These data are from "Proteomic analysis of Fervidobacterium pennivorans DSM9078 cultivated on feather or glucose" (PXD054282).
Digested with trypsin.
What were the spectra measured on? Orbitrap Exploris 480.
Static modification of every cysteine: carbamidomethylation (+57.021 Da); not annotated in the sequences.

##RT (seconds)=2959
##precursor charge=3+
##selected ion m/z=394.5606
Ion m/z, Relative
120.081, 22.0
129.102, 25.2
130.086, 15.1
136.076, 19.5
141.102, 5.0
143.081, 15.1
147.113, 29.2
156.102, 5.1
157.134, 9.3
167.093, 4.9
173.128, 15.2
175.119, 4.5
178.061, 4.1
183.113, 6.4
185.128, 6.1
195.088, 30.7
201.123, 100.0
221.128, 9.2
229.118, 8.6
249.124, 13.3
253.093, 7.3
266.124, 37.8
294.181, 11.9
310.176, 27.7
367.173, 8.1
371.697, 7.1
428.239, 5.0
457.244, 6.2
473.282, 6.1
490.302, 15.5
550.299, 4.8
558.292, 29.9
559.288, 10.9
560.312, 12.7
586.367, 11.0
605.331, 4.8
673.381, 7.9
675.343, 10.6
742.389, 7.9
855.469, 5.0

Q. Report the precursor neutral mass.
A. The expression (m/z − 1.00728) × 3 evaluates to 1180.660 Da.

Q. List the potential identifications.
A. AAALLHDPVFK (0.99)

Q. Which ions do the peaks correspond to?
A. 120.081: imm(F) | 129.102: y1-H2O | 130.086: y1-NH3 | 143.081: b2 | 147.113: y1 | 294.181: y2 | 371.697: y6^2+ | 428.239: y7^2+ | 490.302: y4 | 605.331: y5 | 742.389: y6 | 855.469: y7

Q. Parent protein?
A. CRISPR-associated protein, Cmr2 family (Ferpe_1536, H9UDL1), residues 10 to 20.

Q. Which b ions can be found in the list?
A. b2.

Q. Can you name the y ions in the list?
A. y1, y2, y4, y5, y6 and y7.